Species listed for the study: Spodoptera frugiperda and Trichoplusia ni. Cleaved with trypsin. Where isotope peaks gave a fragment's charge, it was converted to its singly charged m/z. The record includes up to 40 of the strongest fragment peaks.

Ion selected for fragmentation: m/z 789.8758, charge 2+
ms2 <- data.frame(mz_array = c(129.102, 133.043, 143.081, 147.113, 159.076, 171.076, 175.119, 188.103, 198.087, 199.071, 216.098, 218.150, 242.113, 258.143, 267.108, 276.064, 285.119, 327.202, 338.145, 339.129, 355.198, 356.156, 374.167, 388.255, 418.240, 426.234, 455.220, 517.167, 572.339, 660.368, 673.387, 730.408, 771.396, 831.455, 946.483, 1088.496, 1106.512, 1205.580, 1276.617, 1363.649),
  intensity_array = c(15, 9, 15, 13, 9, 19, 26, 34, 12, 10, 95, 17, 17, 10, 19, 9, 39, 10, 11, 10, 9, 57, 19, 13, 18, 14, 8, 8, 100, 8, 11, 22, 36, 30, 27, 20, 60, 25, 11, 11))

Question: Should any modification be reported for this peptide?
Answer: Yes, the peptide is modified: carbamidomethylation on C6.

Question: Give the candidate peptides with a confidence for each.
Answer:
* NTSAVC[+57.0215]DTGTPSGLAK, confident

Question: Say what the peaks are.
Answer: 572.34: y6 | 216.10: b2 | 1106.51: y11 | 356.16: b4-H2O | 285.12: b3-H2O | 188.10: a2 | 831.46: y9 | 946.48: y10 | 1205.58: y12 | 730.41: y8 | 1088.50: y11-H2O | 374.17: b4 | 242.11: internal-PSG | 218.15: y2 | 129.10: y1-H2O | 426.23: internal-PSGLA | 388.26: y4 | 147.11: y1 | 198.09: b2-H2O | 1276.62: y13 | 673.39: y7 | 1363.65: y14 | 199.07: b2-NH3 | 258.14: internal-SAV | 276.06: internal-C[+57.0215]D | 133.04: Imm-C(cam) | 159.08: internal-SA | 355.20: internal-PSGL | 455.22: b5-H2O

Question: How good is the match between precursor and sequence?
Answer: The calculated m/z comes out at 789.8750, for an error of +1.0 ppm.

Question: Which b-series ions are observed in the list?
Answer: b2 and b4.

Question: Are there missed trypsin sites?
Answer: No, none.